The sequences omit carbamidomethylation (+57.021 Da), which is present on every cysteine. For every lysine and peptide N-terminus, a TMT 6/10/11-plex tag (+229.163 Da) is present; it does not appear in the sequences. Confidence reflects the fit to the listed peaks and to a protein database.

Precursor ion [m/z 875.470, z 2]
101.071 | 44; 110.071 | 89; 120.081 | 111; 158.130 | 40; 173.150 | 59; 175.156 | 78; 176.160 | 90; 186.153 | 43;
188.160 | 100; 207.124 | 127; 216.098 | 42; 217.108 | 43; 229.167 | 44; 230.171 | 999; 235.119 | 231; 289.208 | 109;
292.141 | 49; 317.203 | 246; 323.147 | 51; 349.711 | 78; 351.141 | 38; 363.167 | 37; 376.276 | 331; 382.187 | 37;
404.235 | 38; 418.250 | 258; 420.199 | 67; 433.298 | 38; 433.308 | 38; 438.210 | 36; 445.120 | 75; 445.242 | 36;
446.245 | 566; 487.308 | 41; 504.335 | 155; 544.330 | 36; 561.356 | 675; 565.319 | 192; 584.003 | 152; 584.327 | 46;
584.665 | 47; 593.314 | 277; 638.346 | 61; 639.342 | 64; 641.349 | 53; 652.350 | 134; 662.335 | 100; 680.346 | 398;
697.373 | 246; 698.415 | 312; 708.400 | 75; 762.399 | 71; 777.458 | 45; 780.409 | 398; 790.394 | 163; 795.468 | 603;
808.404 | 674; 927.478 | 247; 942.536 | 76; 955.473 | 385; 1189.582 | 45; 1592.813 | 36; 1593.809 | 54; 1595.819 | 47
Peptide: SEFSQFPHGQK (very high, 99%)
Modifications: only the fixed ones
Calculated monoisotopic mass: 1748.9252 Da
Explained intensity: 82%
Backbone bonds with an ion: 10 of 10
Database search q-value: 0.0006
Protein's organism: Homo sapiens
Observed mass: 1748.925 Da
Specificity: one end was not made by the enzyme
Order not shown by the fragments: none
What each peak is:
y1	376.276
y2	504.335
y3	561.356
y4	698.415
y5	795.468
y6	942.536
b1	317.203
b2	446.245
b3	593.314
b4	680.346
b5	808.404
b6	955.473
b8	1189.582
y2-NH3	487.308
y3-NH3	544.330
b4-H2O	662.335
b5-H2O	790.394
a1	289.208
a2	418.250
a3	565.319
a4	652.350
a5	780.409
a6	927.478
internal PH-CO	207.124
internal SQ	216.098
internal PH	235.119
internal PHG	292.141
internal HGQ	323.147
internal FSQ	363.167
internal FPH	382.187
internal PHGQ	420.199
immonium Q	101.071
immonium H	110.071
immonium F	120.081
tag ion	230.171

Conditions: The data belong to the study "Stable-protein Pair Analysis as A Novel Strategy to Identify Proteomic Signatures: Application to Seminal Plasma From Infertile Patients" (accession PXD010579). Biological source: Homo sapiens. Cell-free seminal plasma; reduction with TCEP, alkylation with IAA, acetone precipitation, trypsin digestion; TMT 10-plex labelling, C18 clean-up; nano-LC C18 320 min gradient on LTQ-Orbitrap Velos, positive mode, top-50 HCD MS2. Experimental condition: material: seminal plasma. The proteins were cleaved with trypsin. Acquisition: HCD on LTQ Orbitrap Velos.